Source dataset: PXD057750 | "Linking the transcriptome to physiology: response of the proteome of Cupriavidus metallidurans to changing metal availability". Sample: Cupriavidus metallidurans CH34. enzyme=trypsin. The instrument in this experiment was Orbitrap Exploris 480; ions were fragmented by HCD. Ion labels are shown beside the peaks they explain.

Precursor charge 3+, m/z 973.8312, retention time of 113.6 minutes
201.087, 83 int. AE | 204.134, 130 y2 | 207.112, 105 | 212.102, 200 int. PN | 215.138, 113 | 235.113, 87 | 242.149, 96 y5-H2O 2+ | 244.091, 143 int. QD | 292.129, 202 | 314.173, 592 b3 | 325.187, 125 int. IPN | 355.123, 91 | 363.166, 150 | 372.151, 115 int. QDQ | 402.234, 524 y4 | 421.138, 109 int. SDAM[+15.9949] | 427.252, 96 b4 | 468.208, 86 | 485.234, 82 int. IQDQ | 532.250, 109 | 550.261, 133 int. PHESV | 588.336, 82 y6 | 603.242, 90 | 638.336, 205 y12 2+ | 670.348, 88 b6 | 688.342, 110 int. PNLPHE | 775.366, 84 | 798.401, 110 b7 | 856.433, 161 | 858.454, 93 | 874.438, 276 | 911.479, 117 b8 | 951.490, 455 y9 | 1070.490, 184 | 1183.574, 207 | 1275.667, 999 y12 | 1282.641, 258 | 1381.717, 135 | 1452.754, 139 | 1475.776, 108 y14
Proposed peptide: LAEIQDQISDAM[+15.9949]LSIPNLPHESVPTGK
Estimated confidence: probable
Modifications: oxidation on M12 | Formula: C126H207N33O44S | Explained intensity: 65% | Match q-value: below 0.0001 | Organism: Cupriavidus metallidurans | Observed mass: 2918.472 Da